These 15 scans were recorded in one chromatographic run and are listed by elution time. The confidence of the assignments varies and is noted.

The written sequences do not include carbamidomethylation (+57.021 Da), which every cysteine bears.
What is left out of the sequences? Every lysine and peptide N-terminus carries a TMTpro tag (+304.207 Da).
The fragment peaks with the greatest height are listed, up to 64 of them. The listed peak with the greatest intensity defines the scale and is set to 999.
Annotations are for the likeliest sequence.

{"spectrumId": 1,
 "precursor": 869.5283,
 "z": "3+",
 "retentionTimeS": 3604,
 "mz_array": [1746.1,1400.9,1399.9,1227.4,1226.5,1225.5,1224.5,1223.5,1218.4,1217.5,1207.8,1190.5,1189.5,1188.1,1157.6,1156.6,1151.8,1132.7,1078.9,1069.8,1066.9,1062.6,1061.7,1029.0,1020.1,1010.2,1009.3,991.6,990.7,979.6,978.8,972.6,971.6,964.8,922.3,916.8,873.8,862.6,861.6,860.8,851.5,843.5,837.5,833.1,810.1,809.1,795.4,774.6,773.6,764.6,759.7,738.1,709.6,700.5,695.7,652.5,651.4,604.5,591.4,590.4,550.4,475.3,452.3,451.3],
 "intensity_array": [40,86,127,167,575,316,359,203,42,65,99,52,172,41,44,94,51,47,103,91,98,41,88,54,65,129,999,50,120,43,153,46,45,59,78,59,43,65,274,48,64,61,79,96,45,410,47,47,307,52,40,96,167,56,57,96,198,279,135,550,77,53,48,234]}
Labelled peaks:
y1 +K 451.3
y2 +V 550.4
y3 +T 651.4
y5 +PI 861.6
y6 +E 990.7
y7 +A 1061.7
y8 +A 1132.7
y11 +PLG 1399.9
y12 2+ +K 916.8
y14 2+ +GQ 1009.3
y15 2+ +N(deam) 1066.9
b2 +GL 475.3
b3 +N(deam) 590.4
b6 +GQK 1207.8
b6 2+ 604.5
b8 2+ +PL 709.6
b9 2+ +G 738.1
b10 2+ +A 773.6
b11 2+ +A 809.1
b12 +E 1746.1
b12 2+ 873.8
b13 2+ +P 922.3
b14 2+ +I 978.8
b16 2+ +TV 1078.9
y5-H2O 843.5
y6-H2O 972.6
b15-H2O 2+ 1020.1
b16-H2O 2+ 1069.8
y1 isotope 452.3
b3 isotope 591.4
y3 isotope 652.5
y5 isotope 862.6
y6 isotope 991.6
y7 isotope 1062.6
y11 isotope 1400.9
First choice: GLN(deam)GQKPLGAAEPITVK, probability 0.98
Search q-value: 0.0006

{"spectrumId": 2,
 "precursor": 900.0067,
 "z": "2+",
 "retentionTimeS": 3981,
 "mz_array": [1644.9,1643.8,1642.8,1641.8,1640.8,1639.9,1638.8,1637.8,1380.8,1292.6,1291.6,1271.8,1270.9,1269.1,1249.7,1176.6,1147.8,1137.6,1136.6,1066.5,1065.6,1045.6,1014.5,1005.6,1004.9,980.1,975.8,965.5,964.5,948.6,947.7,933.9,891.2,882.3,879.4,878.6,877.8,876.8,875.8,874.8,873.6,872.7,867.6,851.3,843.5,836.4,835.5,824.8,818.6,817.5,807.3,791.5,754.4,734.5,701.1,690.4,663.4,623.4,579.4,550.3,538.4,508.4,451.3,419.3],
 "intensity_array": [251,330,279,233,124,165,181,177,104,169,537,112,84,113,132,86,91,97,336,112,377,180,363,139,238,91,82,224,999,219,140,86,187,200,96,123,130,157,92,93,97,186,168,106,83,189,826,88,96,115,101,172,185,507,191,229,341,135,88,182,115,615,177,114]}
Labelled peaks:
y1 +K 451.3
y2 +G 508.4
y3 +N(deam) 623.4
y4 +M 754.4
y6 +PI 964.5
y7 +T 1065.6
y8 +A 1136.6
y9 +L 1249.7
y10 +M 1380.8
b1 +N 419.3
b2 +M 550.3
b3 +L 663.4
b4 +A 734.5
b5 +T 835.5
b7 +PI 1045.6
b8 +M 1176.6
b9 +N(deam) 1291.6
b5-H2O 817.5
parent-H2O 2+ 891.2
b5 isotope 836.4
y6 isotope 965.5
y7 isotope 1066.5
y8 isotope 1137.6
b9 isotope 1292.6
First choice: NMLATPIMN(deam)GK, probability 0.99
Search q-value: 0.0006

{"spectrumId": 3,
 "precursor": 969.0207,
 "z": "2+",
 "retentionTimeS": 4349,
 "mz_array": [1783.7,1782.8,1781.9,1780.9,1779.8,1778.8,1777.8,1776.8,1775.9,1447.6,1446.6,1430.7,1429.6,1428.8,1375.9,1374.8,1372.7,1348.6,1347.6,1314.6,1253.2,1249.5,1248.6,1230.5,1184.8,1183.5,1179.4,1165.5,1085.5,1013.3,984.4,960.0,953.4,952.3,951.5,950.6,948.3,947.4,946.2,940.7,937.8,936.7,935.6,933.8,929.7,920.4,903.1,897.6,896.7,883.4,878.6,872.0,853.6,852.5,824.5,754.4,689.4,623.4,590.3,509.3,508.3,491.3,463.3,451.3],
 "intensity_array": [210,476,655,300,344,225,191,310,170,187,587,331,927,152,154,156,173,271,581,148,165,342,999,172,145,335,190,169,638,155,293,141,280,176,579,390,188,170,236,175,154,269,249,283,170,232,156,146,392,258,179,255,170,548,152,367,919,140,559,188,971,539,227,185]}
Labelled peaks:
y1 +K 451.3
y2 +G 508.3
y3 +N(deam) 623.4
y4 +M 754.4
y5 +E 883.4
y6 +T 984.4
y7 +T 1085.5
y8 +Y 1248.6
y9 +V 1347.6
y10 +V 1446.6
b1 +W 491.3
b2 +V 590.3
b3 +V 689.4
b4 +Y 852.5
b5 +T 953.4
b7 +TE 1183.5
b8 +M 1314.6
b9 +N(deam) 1429.6
y10-H2O 1428.8
b5-H2O 935.6
b7-H2O 1165.5
a1 463.3
a4 824.5
parent-H2O 2+ 960.0
y2 isotope 509.3
b4 isotope 853.6
y8 isotope 1249.5
y9 isotope 1348.6
b9 isotope 1430.7
y10 isotope 1447.6
First choice: WVVYTTEMN(deam)GK, probability 0.98
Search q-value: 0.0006

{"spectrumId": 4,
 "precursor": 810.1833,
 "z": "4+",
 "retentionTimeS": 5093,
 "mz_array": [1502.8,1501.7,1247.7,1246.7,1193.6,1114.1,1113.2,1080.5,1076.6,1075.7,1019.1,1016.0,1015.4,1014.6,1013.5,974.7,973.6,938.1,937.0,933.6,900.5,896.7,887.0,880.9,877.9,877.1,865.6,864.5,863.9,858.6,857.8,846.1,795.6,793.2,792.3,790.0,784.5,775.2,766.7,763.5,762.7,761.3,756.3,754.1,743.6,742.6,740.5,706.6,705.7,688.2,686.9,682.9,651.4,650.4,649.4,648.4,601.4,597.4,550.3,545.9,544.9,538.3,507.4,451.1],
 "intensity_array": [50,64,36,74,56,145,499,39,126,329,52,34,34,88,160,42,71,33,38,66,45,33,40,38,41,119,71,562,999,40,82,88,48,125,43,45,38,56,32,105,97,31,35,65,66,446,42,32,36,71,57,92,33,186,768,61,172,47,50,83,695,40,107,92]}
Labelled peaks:
y1 +K 451.1
y2 +S 538.3
y7 2+ 544.9
y8 2+ +I 601.4
y9 2+ +Y 682.9
y10 2+ +C 762.7
y12 2+ +DL 877.1
y13 2+ +L 933.6
y16 2+ +PVY 1113.2
y16 3+ 742.6
y19 2+ +PGL 1246.7
y20 3+ +P 863.9
b3 +SSA 550.3
b4 +V 649.4
b7 +PPG 900.5
b8 +L 1013.5
b8 2+ 507.4
b16 2+ 1019.1
b17 2+ +I 1075.7
b14 2+ or y20-H2O 3+ 857.8
b4 isotope 650.4
b8 isotope 1014.6
First choice: SSAVPPGLPVYLDLCYIPNHSN(deam)SK, probability 0.65; else SSAVPPGLPVYLDLCYIPN(deam)HSNSK, probability 0.30

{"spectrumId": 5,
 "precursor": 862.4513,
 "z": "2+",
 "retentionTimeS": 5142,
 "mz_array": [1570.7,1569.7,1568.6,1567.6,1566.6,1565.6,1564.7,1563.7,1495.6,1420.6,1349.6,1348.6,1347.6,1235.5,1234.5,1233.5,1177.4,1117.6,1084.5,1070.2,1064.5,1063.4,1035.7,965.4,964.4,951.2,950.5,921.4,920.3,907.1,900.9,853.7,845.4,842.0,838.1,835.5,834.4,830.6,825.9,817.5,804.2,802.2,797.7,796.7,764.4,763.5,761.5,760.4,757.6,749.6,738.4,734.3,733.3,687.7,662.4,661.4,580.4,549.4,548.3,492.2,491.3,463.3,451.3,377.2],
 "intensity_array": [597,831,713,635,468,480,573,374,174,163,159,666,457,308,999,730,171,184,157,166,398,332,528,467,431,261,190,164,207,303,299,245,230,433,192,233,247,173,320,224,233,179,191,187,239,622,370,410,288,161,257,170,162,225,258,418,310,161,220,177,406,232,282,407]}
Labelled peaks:
y3 +MAR 377.2
y7 733.3
y8 +A 804.2
y9 +C 964.4
y10 +V 1063.4
y12 +GL 1233.5
b1 +W 491.3
b2 +G 548.3
b3 +L 661.4
b4 +V 760.4
b5 +C 920.3
b10 1347.6
a1 463.3
parent-H2O 2+ 853.7
First choice: WGLVCAGLADMAR, probability 0.99
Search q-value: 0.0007

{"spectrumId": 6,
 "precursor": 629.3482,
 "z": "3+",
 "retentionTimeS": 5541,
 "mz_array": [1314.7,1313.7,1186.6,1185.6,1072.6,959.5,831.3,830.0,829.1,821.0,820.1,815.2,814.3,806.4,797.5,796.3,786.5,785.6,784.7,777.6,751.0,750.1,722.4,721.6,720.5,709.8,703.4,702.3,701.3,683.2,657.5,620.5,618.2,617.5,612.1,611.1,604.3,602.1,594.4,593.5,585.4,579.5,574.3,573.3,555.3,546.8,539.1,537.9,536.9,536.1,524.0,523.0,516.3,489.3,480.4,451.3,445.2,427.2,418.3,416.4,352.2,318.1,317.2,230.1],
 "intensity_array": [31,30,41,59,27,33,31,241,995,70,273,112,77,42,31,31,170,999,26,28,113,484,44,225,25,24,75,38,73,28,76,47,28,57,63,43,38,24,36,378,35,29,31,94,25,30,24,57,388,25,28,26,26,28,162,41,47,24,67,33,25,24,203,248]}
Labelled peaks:
y2 +PN 230.1
y3 +S 317.2
y5 +GA 445.2
y6 +Q 573.3
y7 +Q 701.3
b3 +ADI 604.3
b4 +V 703.4
b5 +Q 831.3
b6 +Q 959.5
b6 2+ 480.4
b7 +L 1072.6
b7 2+ 536.9
b8 +L 1185.6
b8 2+ 593.5
b9 +Q 1313.7
b9 2+ 657.5
b10 2+ +Q 721.6
b11 2+ +G 750.1
b12 2+ +A 785.6
b13 2+ +S 829.1
y5-H2O 427.2
y6-H2O 555.3
b13-H2O 2+ 820.1
y6 isotope 574.3
y7 isotope 702.3
b8 isotope 1186.6
b9 isotope 1314.7
First choice: ADIVQQLLQQGASPN, probability 0.90
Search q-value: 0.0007

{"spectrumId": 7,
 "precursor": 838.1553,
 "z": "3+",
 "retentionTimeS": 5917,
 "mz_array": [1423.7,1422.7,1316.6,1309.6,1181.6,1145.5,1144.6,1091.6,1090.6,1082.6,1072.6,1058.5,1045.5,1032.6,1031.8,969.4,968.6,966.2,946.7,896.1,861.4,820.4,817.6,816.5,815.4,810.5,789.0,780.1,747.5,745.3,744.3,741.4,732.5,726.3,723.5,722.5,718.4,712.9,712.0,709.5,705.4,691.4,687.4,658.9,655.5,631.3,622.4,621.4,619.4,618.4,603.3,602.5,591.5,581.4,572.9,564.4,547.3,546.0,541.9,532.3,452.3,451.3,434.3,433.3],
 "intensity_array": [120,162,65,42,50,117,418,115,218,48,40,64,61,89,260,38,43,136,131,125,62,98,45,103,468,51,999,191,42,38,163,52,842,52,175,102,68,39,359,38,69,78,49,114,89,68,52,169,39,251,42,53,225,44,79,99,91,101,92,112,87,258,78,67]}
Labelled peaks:
y1 +K 451.3
y2 +I 564.4
y3 +G 621.4
y4 +T 722.5
y8 1090.6
y8 2+ 546.0
y9 2+ +L 602.5
b4 691.4
b7 +YDI 1082.6
b7 2+ 541.9
b8 +V 1181.6
b8 2+ 591.5
b9 +Q 1309.6
b9 2+ 655.5
b10 +L 1422.7
b10 2+ 712.0
b14 2+ 896.1
b15 2+ +T 946.7
b17 2+ +GI 1031.8
y1-H2O 433.3
y1-NH3 434.3
y2-NH3 547.3
y4-NH3 705.4
y8-H2O 1072.6
b16-H2O 2+ 966.2
y1 isotope 452.3
y3 isotope 622.4
y8 isotope 1091.6
b10 isotope 1423.7
First choice: SN(deam)LAYDIVQLPTGLTGIK, probability 0.60

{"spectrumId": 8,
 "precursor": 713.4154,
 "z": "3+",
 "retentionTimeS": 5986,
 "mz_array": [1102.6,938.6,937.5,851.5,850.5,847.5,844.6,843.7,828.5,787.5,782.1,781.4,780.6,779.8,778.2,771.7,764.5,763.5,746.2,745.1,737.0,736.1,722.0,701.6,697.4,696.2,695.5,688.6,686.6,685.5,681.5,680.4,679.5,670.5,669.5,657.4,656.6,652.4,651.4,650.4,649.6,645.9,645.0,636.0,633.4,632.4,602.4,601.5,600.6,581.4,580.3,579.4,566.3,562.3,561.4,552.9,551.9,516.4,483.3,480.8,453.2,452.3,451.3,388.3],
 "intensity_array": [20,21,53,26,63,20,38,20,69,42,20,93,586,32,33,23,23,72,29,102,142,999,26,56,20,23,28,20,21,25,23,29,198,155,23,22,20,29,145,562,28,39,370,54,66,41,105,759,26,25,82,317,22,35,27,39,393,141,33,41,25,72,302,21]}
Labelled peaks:
y1 +K 451.3
y2 +Q 579.4
y3 +A 650.4
y4 +I 763.5
y5 +S 850.5
y6 +S 937.5
b6 847.5
b8 2+ +LA 516.4
b9 +A 1102.6
b9 2+ 551.9
b10 2+ +V 601.5
b11 2+ +S 645.0
b13 2+ +SI 745.1
b14 2+ +A 780.6
y2-H2O 561.4
y2-NH3 562.3
y3-H2O 632.4
y3-NH3 633.4
b12-H2O 2+ 679.5
b13-H2O 2+ 736.1
y1 isotope 452.3
y2 isotope 580.3
y3 isotope 651.4
y4 isotope 764.5
y5 isotope 851.5
y6 isotope 938.6
First choice: N(deam)DGAAILAAVSSIAQK, probability 0.90
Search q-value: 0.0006

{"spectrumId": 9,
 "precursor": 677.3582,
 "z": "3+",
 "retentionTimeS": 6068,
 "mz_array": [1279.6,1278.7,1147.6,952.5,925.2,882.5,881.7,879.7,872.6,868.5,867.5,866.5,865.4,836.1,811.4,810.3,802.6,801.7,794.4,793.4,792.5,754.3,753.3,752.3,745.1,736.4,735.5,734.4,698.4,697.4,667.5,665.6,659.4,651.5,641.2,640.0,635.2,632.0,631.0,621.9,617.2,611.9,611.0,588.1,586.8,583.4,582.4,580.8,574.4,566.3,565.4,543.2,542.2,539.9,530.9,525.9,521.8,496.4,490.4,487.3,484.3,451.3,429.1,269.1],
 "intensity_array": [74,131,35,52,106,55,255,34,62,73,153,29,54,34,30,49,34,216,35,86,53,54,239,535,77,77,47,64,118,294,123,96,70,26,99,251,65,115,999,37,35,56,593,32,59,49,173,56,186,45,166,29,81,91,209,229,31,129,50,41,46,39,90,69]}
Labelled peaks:
y2 +SY 269.1
y3 +C 429.1
y4 +L 542.2
y6 +PI 752.3
y7 +I 865.4
y8 +S 952.5
b4 736.4
b5 +G 793.4
b7 2+ +PT 496.4
b8 2+ +S 539.9
b10 +SI 1278.7
b10 2+ 640.0
b12 2+ +PI 745.1
b13 2+ +L 801.7
b14 2+ +C 881.7
b15 2+ +S 925.2
y6-H2O 734.4
b8-H2O 2+ 530.9
b9-H2O 1147.6
b9-H2O 2+ 574.4
b10-H2O 2+ 631.0
b13-H2O 2+ 792.5
a3 651.5
y4 isotope 543.2
y6 isotope 753.3
b5 isotope 794.4
y7 isotope 866.5
b10 isotope 1279.6
First choice: FNIGGPTSSIPILCSY, probability 0.90
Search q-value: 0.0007

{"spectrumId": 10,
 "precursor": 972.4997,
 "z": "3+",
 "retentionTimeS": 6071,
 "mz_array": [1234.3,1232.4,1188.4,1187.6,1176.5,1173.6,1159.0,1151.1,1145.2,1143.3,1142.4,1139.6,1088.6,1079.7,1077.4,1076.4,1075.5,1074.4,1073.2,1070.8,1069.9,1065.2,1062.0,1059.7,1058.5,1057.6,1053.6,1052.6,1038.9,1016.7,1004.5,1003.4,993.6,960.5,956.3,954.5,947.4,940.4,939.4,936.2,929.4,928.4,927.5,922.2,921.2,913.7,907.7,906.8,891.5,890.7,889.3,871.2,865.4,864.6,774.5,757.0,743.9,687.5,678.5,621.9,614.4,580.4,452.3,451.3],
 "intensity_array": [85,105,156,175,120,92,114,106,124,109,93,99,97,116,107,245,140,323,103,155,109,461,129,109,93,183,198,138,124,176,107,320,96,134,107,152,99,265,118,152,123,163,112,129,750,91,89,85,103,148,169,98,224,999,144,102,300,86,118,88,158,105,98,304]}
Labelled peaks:
y1 +K 451.3
y2 +Y 614.4
y3 +C 774.5
y4 +D 889.3
y5 +N 1003.4
y6 +A 1074.4
y7 +I 1187.6
b6 939.4
b8 +SF 1173.6
b10 2+ +SL 687.5
b11 2+ +L 743.9
b13 2+ +QL 864.6
b14 2+ +I 921.2
b18 2+ 1151.1
y1 isotope 452.3
y5 isotope 1004.5
y6 isotope 1075.5
y7 isotope 1188.4
First choice: METSGESFSLLQLIANDCYK via the M+1 peak, probability 0.99
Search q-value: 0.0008

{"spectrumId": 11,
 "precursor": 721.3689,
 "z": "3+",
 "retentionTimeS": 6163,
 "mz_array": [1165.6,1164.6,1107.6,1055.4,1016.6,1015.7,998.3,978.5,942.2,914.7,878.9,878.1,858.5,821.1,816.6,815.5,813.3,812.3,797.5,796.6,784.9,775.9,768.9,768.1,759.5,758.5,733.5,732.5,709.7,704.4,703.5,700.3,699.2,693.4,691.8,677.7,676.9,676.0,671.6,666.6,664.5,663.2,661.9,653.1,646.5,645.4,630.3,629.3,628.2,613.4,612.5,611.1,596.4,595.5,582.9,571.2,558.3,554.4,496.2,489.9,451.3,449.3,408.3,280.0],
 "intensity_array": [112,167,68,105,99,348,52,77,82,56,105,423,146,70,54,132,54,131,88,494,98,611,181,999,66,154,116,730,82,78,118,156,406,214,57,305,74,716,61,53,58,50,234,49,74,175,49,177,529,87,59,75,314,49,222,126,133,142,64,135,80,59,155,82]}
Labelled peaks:
y2 +M(ox)N 280.0
y4 +YQ 571.2
y5 +G 628.2
y6 +A 699.2
y7 +L 812.3
y8 +W 998.3
y9 +G 1055.4
b4 645.4
b5 +L 758.5
b6 +G 815.5
b7 +Y 978.5
b7 2+ 489.9
b8 +E 1107.6
b8 2+ 554.4
b9 +G 1164.6
b9 2+ 582.9
b10 2+ +W 676.0
b11 2+ +L 732.5
b12 2+ +A 768.1
b13 2+ +G 796.6
b14 2+ +Y 878.1
b15 2+ +Q 942.2
b16 2+ +M(ox) 1015.7
y5-NH3 611.1
y3 or b6 2+ 408.3
y5 isotope 629.3
b4 isotope 646.5
y6 isotope 700.3
b5 isotope 759.5
y7 isotope 813.3
b6 isotope 816.6
b9 isotope 1165.6
First choice: GALVLGYEGWLAGYQM(ox)N, probability 0.99
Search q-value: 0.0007

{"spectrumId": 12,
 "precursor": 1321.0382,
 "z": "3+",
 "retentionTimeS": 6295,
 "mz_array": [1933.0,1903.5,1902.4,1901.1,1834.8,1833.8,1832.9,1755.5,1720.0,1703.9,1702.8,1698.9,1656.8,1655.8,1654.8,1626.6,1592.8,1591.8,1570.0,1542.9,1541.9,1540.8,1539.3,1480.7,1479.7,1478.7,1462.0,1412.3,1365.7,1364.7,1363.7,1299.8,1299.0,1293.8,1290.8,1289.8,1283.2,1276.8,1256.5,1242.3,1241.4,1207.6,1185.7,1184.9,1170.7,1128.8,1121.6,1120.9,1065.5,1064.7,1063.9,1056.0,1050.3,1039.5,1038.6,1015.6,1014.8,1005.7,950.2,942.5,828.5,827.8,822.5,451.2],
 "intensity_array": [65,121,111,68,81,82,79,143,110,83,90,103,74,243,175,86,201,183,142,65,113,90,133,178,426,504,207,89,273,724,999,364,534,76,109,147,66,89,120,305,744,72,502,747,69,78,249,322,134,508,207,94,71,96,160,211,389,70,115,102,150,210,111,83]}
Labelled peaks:
y1 +K 451.2
y4 +EEI 822.5
y6 +TD 1038.6
y9 +PEV 1363.7
y10 +D 1478.7
y11 +I 1591.8
y12 +Q 1720.0
y13 +L 1832.9
b11 1541.9
b12 +N 1655.8
b15 2+ +PFE 1014.8
b16 2+ +V 1064.7
b17 2+ +L 1120.9
b18 2+ +Q 1184.9
b19 2+ +I 1241.4
b20 2+ +D 1299.0
b22 2+ +PE 1412.3
b23 2+ +V 1462.0
b25 2+ +TD 1570.0
b27 2+ +EE 1698.9
b28 2+ +I 1755.5
y12-NH3 1702.8
y6 isotope 1039.5
y9 isotope 1364.7
y10 isotope 1479.7
b11 isotope 1542.9
y11 isotope 1592.8
b12 isotope 1656.8
y12-NH3 isotope 1703.9
y13 isotope 1833.8
First choice: LTRPGSSYFN(deam)LNPFEVLQIDPEVTDEEIK via the M+1 peak, probability 0.45; else LTRPGSSYFNLN(deam)PFEVLQIDPEVTDEEIK via the M+1 peak, probability 0.40

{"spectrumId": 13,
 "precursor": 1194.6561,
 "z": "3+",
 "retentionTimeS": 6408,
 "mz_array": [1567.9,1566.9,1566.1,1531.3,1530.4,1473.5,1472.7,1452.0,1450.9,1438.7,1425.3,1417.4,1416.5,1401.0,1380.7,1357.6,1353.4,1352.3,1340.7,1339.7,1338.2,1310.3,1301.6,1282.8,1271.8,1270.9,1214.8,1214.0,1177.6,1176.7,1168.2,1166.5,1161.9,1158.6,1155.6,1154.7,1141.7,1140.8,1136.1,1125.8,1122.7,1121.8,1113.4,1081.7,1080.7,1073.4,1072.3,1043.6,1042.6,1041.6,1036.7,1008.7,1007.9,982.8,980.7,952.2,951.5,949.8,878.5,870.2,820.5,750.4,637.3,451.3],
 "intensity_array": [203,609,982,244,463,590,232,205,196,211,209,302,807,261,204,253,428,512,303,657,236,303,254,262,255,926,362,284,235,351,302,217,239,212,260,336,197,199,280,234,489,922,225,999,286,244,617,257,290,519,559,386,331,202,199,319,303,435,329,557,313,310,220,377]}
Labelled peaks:
y1 +K 451.3
y3 +DA 637.3
y4 +L 750.4
y5 +Q 878.5
y6 +Y 1041.6
y7 +L 1154.7
y9 +NA 1339.7
y10 +V 1438.7
y12 +GA 1566.9
b7 1081.7
b13 2+ 820.5
b14 2+ +V 870.2
b15 2+ +Y 951.5
b16 2+ +L 1007.9
b17 2+ +G 1036.7
b18 2+ +A 1072.3
b19 2+ +V 1121.8
b21 2+ +NA 1214.0
b22 2+ +L 1270.9
b23 2+ +Y 1352.3
b24 2+ +Q 1416.5
b25 2+ +L 1472.7
b26 2+ +D 1530.4
b27 2+ +A 1566.1
y25-H2O 2+ 1452.0
y6 isotope 1042.6
y7 isotope 1155.6
y9 isotope 1340.7
y12 isotope 1567.9
First choice: ELNHLAVDEASGVVYLGAVNALYQLDAK via the M+1 peak, probability 0.99
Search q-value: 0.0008

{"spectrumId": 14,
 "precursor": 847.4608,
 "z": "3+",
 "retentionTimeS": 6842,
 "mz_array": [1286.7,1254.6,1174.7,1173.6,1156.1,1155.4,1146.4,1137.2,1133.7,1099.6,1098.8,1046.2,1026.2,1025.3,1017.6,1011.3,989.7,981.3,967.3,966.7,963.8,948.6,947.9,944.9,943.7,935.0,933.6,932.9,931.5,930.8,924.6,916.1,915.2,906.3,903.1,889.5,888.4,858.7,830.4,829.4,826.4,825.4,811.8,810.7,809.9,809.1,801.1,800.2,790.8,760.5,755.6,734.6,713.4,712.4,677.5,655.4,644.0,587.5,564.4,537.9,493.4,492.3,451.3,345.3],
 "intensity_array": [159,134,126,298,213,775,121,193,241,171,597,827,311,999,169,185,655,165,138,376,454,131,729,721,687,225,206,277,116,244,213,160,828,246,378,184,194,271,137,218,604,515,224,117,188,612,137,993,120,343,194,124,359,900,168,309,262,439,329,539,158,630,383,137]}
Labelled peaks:
y3 +IGR 345.3
y4 +F 492.3
y5 +Y 655.4
y6 +G 712.4
y7 +L 825.4
y8 +V 924.6
y11 +NN(deam)T 1254.6
y15 2+ 826.4
b5 760.5
b7 +EQ 1017.6
b9 +GV 1173.6
b10 +I 1286.7
b10 2+ 644.0
b13 2+ +NN(deam)T 809.1
b14 2+ +V 858.7
b15 2+ +L 915.2
b16 2+ +G 943.7
b17 2+ +Y 1025.3
b18 2+ +F 1098.8
b19 2+ +I 1155.4
y17-H2O 2+ 931.5
y4 isotope 493.4
y6 isotope 713.4
b9 isotope 1174.7
First choice: LGDAVEQGVINN(deam)TVLGYFIGR, probability 0.70; else LGDAVEQGVIN(deam)NTVLGYFIGR, probability 0.25

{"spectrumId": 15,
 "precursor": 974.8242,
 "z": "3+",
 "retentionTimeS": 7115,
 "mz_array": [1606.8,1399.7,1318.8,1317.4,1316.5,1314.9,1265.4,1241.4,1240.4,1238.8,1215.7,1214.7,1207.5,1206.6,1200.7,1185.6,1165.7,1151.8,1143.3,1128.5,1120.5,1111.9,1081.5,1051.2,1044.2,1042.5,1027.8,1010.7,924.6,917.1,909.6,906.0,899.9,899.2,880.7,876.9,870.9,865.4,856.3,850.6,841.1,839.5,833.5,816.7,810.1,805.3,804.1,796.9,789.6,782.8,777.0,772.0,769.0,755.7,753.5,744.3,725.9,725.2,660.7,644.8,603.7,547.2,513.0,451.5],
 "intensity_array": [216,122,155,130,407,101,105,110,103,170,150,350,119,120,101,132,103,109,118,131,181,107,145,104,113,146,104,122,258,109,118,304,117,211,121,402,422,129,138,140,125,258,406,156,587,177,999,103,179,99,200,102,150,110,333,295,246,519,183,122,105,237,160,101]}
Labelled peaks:
y13 1316.5
b9 1206.6
b11 2+ +LE 725.2
b12 2+ +G 753.5
b13 +T 1606.8
b13 2+ 804.1
b21-H2O 2+ 1214.7
y13 isotope 1317.4
First choice: MGVEAVMALLEGTPDTPACVVSLSGN, probability 0.60

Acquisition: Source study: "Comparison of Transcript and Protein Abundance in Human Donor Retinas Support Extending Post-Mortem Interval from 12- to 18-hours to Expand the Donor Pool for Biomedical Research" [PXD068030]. The sample was taken from Homo sapiens. The sample: material: retina (macular punch inferior to fovea); mixed in multiplex: post-mortem interval 12 h and 18 h, 7 donors; fraction: high pH fraction 31% acetonitrile. Peptides were generated by digestion with trypsin. Spectra from Orbitrap Eclipse, fragmentation method CID. Expect fragment mass errors of up to 0.5 m/z.